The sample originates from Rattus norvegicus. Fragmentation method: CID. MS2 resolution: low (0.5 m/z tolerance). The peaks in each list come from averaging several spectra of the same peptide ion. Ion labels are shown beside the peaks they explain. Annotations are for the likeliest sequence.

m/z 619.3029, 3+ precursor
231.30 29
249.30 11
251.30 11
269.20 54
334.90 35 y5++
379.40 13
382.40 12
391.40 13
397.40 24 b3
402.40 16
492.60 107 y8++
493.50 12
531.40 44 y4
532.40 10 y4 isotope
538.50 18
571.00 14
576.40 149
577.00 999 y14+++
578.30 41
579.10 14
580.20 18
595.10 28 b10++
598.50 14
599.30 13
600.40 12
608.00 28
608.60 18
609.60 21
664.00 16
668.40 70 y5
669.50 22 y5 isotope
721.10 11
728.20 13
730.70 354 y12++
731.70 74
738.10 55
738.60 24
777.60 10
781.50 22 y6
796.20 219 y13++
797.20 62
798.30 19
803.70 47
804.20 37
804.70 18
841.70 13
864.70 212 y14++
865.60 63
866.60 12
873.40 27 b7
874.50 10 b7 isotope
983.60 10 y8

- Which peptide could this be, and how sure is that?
  KHMPYTDAMIHEVQR - confident, 99%

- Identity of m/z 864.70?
  You are looking at y14++ at m/z 864.70, which corresponds to the last 14 residues (HMPYTDAMIHEVQR), charge 2+.